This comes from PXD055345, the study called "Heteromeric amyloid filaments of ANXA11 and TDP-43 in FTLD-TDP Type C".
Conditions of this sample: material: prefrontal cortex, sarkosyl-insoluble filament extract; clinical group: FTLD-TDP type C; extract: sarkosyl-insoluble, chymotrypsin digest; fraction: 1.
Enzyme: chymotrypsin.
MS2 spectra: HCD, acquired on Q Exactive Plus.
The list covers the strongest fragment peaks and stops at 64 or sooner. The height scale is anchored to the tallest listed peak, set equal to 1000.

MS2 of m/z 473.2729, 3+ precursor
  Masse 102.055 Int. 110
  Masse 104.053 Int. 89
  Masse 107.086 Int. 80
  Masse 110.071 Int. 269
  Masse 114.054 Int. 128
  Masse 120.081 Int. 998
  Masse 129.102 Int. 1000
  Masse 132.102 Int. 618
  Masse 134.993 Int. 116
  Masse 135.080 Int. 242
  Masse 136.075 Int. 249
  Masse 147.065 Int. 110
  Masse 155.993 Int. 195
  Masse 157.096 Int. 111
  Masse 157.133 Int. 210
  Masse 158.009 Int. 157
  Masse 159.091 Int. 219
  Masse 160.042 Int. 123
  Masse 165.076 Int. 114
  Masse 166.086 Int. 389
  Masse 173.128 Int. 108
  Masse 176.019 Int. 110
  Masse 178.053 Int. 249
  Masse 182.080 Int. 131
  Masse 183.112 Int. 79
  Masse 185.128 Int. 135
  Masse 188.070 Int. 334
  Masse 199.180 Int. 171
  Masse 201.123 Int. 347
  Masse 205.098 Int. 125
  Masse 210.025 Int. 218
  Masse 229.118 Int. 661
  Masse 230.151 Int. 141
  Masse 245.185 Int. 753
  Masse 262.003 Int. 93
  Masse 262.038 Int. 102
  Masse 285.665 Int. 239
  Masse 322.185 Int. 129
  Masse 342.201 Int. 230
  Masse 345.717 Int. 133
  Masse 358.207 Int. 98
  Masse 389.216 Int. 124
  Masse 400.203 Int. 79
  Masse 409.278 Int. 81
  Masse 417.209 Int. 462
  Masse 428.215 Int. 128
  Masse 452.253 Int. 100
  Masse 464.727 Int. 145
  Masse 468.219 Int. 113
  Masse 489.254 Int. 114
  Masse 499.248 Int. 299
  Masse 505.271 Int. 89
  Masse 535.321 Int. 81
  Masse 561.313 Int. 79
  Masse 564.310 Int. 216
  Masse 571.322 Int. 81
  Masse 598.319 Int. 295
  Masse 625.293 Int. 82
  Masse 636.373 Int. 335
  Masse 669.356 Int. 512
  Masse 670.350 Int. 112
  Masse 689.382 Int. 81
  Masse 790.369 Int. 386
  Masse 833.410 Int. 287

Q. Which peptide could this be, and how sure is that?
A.
- SPKDAVAITKQFL, 0.99

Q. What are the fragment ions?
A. 132.10 (y1), 535.32 (y4), 636.37 (y5), 157.10 (b3^2), 428.22 (b4), 499.25 (b5), 598.32 (b6), 669.36 (b7), 389.22 (y3-18), 561.31 (b11-18^2), 358.21 (int(TKQ)), 120.08 (imm F)

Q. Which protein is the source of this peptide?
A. Vacuolar protein sorting-associated protein 45 (VPS45, Q9NRW7), residues 441 to 453.

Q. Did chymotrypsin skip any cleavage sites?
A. 1, on the C-terminal side of F12.

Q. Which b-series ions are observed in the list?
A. b3, b4, b5, b6 and b7.

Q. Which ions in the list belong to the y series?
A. y1, y4 and y5.